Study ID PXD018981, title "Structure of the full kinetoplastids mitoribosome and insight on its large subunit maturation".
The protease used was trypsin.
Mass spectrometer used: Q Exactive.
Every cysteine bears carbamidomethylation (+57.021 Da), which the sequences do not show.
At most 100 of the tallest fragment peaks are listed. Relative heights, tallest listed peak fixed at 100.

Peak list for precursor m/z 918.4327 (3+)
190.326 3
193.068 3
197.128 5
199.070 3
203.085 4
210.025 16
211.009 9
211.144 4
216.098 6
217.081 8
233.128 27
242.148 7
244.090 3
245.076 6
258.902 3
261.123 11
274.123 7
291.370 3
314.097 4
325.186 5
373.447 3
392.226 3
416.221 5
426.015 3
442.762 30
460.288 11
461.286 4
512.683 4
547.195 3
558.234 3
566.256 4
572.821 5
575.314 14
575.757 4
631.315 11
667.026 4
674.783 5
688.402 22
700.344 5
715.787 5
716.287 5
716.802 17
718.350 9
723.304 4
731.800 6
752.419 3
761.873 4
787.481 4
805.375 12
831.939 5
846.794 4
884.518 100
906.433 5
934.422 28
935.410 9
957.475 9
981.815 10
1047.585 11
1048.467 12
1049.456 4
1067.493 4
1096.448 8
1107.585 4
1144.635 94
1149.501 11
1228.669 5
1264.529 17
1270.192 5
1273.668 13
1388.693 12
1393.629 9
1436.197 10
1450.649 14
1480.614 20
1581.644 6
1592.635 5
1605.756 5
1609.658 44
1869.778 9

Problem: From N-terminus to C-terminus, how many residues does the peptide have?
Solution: Residue count: 25.

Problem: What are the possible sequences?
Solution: RTGTTNSSENTDTDEPYPVLDTALR
Est. probability: 0.99

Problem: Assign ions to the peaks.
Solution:
| m/z | ion |
|---|---|
| 197.128 | int. PV |
| 199.070 | int. SE-H2O |
| 216.098 | int. TN |
| 217.081 | int. SE |
| 233.128 | int. PY-CO |
| 245.076 | int. DE |
| 261.123 | int. PY |
| 416.221 | b4 |
| 442.762 | y8 2+ |
| 460.288 | y4 |
| 566.256 | b11-H2O 2+ |
| 572.821 | y10 2+ |
| 575.314 | y5 |
| 631.315 | b6 |
| 674.783 | b13-NH3 2+ |
| 688.402 | y6 |
| 700.344 | b7-H2O |
| 718.350 | b7 |
| 731.800 | b14-H2O 2+ |
| 805.375 | b8 |
| 884.518 | y8 |
| 906.433 | a9 |
| 934.422 | b9 |
| 1047.585 | y9 |
| 1048.467 | b10 |
| 1144.635 | y10 |
| 1149.501 | b11 |
| 1264.529 | b12 |
| 1273.668 | y11 |
| 1388.693 | y12 |
| 1480.614 | b14 |
| 1592.635 | b15-NH3 |
| 1609.658 | b15 |
| 1869.778 | b17 |